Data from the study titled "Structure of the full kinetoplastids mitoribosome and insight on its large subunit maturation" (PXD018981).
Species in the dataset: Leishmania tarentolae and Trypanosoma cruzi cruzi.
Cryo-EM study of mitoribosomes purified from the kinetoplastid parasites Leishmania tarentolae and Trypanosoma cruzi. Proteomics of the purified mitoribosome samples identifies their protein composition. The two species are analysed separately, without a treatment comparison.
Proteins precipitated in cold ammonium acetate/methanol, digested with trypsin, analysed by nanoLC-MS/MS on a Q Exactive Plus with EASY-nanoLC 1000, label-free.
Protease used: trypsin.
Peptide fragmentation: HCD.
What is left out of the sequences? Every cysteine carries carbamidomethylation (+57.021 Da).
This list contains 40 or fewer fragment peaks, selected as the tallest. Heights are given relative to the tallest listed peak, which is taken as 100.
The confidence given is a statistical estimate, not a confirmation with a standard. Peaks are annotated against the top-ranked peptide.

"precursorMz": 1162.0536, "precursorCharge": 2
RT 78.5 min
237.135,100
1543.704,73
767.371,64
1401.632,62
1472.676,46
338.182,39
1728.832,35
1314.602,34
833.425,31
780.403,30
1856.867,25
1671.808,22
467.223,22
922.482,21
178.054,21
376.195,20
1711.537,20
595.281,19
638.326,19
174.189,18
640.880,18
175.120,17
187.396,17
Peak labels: 237.135 is b2, 1543.704 is y14, 767.371 is y6, 1401.632 is y12, 1472.676 is y13, 338.182 is b3, 1728.832 is y16, 1314.602 is y11, 833.425 is b8-H2O, 780.403 is b7, 1856.867 is y17, 1671.808 is y15, 467.223 is b4, 922.482 is b9, 376.195 is y3, 595.281 is b5, 638.326 is y5, 175.120 is y1
Potential peptides: {"VHTEQGKAASSTIMDEYVNSR": "confident"}
Modifications: none
Elemental formula: C96H155N29O36S
Monoisotopic mass: 2322.0910 Da
Intensity explained: 88%
Backbone bonds with an ion: 13 of 20
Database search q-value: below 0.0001
Source protein: Uncharacterized protein (LtaPh_3634500, A0A640KUI5)
Organism: Leishmania tarentolae
Neutral mass: 2322.093 Da